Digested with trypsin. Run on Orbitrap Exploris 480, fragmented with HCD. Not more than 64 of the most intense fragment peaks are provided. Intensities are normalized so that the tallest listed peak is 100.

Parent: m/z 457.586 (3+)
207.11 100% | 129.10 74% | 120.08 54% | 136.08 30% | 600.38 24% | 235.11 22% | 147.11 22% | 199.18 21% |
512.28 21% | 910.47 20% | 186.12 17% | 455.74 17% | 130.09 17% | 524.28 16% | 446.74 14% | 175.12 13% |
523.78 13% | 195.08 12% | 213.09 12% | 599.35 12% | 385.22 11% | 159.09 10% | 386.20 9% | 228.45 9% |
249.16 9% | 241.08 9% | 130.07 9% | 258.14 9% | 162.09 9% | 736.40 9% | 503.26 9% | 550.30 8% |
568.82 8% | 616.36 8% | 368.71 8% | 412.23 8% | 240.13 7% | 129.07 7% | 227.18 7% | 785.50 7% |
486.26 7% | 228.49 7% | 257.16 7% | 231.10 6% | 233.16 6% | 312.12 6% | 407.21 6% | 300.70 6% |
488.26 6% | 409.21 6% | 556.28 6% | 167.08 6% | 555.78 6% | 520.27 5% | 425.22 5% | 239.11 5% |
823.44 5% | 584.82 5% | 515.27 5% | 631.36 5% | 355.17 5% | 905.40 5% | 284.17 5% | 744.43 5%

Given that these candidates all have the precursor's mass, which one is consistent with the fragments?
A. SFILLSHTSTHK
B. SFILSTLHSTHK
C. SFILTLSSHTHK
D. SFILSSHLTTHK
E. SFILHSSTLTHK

D, SFILSSHLTTHK. Matched ions (b and y): 8 for A, 10 for B, 8 for C, 14 for D and 9 for E.

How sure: confident
Annotation: 120.08 [F immonium], 129.10 [y1-H2O], 130.09 [y1-NH3], 147.11 [y1], 199.18 [internal IL-CO], 207.11 [a2], 227.18 [internal IL], 235.11 [b2], 239.11 [internal TH], 284.17 [y2], 368.71 [y6 2+], 385.22 [y3], 412.23 [y7 2+], 425.22 [internal LSSH], 446.74 [y8-H2O 2+], 455.74 [y8 2+], 486.26 [y4], 512.28 [y9 2+], 568.82 [y10 2+], 599.35 [y5], 736.40 [y6], 823.44 [y7], 910.47 [y8]